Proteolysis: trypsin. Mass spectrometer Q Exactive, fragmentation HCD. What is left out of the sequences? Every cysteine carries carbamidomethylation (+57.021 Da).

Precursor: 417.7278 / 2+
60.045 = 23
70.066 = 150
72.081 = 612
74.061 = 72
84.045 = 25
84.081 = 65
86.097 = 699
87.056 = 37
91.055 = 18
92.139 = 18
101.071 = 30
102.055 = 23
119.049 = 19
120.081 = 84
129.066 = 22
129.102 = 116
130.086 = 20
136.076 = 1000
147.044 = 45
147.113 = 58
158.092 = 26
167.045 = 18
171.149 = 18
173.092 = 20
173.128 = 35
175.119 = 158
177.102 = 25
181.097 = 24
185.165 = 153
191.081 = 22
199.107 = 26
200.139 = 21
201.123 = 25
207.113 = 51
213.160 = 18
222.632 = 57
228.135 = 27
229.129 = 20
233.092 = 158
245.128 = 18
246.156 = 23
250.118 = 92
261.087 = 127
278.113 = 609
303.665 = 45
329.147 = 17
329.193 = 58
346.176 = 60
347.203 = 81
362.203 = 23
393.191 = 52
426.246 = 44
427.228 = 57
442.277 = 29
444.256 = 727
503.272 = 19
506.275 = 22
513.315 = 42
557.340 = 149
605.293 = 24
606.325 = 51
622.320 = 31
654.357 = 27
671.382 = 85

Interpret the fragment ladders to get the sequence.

The precursor sits at m/z 417.7278 with charge 2+, so the neutral mass is 833.441 Da.

y ladder, read from the C-terminal end, beginning with water plus a proton (19.018):
y1 175.119: +156.101 = R
y2 246.156: +71.037 = A
y3 347.203: +101.047 = T
y4 444.256: +97.053 = P
y5 557.340: +113.084 = L/I
y6 671.382: +114.042 = N
End of the y ladder to MH+: 163.07 = Y

The match is the peptide YNIPTAR. Its calculated mass is 833.440 Da. Telling L from I takes more than these masses.

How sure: almost certain
Annotation: immonium Y (136.076), y4 (444.256), immonium L/I (86.097), b2 (278.113), y1 (175.119), immonium P (70.066), y5 (557.340), b2-NH3 (261.087), a2 (250.118), y6 (671.382), y3 (347.203), immonium T (74.061), y3-H2O (329.193), y4-NH3 (427.228), y4^2 (222.632), y4-H2O (426.246), immonium N (87.056), y6-NH3 (654.357), internal NI (228.135), internal PT (199.107), y1-NH3 (158.092), internal PT-H2O (181.097), y2 (246.156), internal NI-CO (200.139), y2-NH3 (229.129), internal TA (173.092)